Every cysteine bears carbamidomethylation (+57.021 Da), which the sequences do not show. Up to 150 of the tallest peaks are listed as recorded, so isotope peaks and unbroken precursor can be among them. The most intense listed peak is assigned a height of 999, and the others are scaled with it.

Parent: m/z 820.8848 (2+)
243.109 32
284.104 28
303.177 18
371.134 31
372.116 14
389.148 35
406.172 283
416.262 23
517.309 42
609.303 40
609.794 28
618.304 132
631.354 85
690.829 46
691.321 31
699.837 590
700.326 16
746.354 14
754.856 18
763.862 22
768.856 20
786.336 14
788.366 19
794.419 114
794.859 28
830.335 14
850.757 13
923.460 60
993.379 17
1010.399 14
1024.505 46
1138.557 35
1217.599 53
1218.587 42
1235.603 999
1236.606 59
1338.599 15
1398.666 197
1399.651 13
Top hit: NQYPNTEYNTIQR (0.99)
PTMs: none
Error: -2.4 ppm
Protein's organism: Plasmodium falciparum
Precursor neutral mass: 1639.755 Da
Ion assignments: y2 +QR = 303.18, y3 +I = 416.26, y4 +T = 517.31, y5 +N = 631.35, y6 +Y = 794.42, y7 +E = 923.46, y8 +T = 1024.51, y9 +N = 1138.56, y10 +P = 1235.60, y10++ = 618.30, y11 +Y = 1398.67, y11++ = 699.84, y12++ +Q = 763.86, b2 +NQ = 243.11, b3 +Y = 406.17, b11 = 1338.60, y10-H2O = 1217.60, y10-NH3 = 1218.59, y10-H2O++ = 609.30, y10-NH3++ = 609.79, y11-H2O++ = 690.83, y11-NH3++ = 691.32, y12-H2O++ = 754.86, b3-NH3 = 389.15, b7-NH3 = 830.34, y10 isotope = 1236.61

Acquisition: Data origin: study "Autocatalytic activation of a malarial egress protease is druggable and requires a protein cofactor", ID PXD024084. Sample organism: Plasmodium falciparum 3D7. The peptides come from proteins digested with trypsin. The fragmentation method was CID, and the measurements were made on Orbitrap Fusion Lumos.